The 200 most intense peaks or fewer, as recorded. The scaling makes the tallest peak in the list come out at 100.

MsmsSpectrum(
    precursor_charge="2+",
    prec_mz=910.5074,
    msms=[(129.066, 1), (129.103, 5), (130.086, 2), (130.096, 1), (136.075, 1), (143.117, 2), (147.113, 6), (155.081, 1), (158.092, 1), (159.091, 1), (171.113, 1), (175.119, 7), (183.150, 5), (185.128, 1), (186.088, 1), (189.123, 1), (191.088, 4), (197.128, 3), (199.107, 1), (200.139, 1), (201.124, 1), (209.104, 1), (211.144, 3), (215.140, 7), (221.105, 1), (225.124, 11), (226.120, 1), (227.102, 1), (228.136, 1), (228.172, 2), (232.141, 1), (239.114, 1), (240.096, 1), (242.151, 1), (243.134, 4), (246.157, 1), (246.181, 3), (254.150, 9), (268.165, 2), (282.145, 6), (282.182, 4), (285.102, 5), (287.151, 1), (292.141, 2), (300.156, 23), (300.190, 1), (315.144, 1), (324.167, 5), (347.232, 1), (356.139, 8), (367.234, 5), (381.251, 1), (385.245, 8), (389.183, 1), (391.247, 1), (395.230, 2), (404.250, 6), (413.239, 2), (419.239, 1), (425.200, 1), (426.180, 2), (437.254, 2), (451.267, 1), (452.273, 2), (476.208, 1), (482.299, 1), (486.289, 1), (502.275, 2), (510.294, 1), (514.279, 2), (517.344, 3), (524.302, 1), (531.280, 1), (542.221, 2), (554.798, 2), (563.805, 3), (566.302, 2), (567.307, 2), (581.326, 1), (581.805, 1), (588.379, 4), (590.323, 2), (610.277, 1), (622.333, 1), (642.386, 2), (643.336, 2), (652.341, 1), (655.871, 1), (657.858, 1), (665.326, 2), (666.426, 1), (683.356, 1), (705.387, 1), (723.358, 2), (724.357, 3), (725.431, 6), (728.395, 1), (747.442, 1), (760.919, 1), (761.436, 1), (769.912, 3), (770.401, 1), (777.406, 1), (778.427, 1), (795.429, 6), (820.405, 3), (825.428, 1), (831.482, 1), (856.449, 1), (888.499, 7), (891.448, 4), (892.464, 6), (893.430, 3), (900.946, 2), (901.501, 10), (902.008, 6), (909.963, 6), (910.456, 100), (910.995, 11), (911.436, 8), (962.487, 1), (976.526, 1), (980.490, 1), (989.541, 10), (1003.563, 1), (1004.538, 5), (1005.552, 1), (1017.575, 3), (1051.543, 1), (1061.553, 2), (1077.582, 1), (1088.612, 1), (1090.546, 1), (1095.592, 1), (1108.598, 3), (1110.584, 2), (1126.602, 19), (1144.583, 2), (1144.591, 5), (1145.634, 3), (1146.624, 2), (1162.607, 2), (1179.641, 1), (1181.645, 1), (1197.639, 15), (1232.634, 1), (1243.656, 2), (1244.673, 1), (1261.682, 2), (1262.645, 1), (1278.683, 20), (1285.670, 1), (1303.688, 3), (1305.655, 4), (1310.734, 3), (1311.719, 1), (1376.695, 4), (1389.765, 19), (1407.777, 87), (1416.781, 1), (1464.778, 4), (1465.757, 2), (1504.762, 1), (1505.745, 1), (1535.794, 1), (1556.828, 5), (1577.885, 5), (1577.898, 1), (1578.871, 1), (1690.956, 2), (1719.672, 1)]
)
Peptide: ELGLPLAHTYHALGTVK
Conf.: confident, 99%
Modifications: none; Theoretical neutral mass: 1818.9992 Da; Precursor mass error: +0.6 ppm; Intensity explained: 50%; Bonds covered: 16 of 16; From protein: D-inositol 3-phosphate glycosyltransferase (mshA1, A0ABY3YWS4); Protein positions: 131-147; Order taken from the database: none
Annotated peaks: 147.113 [y1], 246.181 [y2], 347.232 [y3], 404.250 [y4], 517.344 [y5], 588.379 [y6], 725.431 [y7], 888.499 [y8], 989.541 [y9], 1126.602 [y10], 563.805 [y10²⁺], 1197.639 [y11], 1310.734 [y12], 655.871 [y12²⁺], 1407.777 [y13], 1577.885 [y15], 1690.956 [y16], 243.134 [b2], 300.156 [b3], 413.239 [b4], 510.294 [b5], 831.482 [b8], 1095.592 [b10], 1232.634 [b11], 1303.688 [b12], 652.341 [b12²⁺], 1416.781 [b13], 129.103 [y1-H2O], 130.086 [y1-NH3], 228.172 [y2-H2O], 1108.598 [y10-H2O], 554.798 [y10-H2O²⁺], 1179.641 [y11-H2O], 590.323 [y11-H2O²⁺], 1389.765 [y13-H2O], 225.124 [b2-H2O], 282.145 [b3-H2O], 395.230 [b4-H2O], 1077.582 [b10-H2O], 1285.670 [b12-H2O], 643.336 [b12-H2O²⁺], 728.395 [b14-H2O²⁺], 1556.828 [b15-H2O], 215.140 [a2], 385.245 [a4], 482.299 [a5], 901.501 [prec-H2O²⁺], 143.117 [internal-LG-CO], 171.113 [internal-LG], 183.150 [internal-LP-CO], 185.128 [internal-LA], 201.124 [internal-TV], 209.104 [internal-AH], 211.144 [internal-LP], 221.105 [internal-HT-H2O], 239.114 [internal-HT], 242.151 [internal-ALG], 268.165 [internal-GLP], 282.182 [internal-PLA], 381.251 [internal-LGLP], 419.239 [internal-PLAH], 683.356 [internal-PLAHTY], 136.075 [imm(Y)], 902.008 [prec-H2O²⁺ isotope]

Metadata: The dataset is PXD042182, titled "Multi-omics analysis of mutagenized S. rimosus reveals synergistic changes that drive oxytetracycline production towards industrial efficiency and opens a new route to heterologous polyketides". In terms of species, the sample is from Streptomyces rimosus subsp. rimosus. Sample details: material: cells. The protein sample was treated with trypsin for digestion. Tandem mass spectra were obtained on Q Exactive HF. Note that fragments of known charge are reported as if singly charged.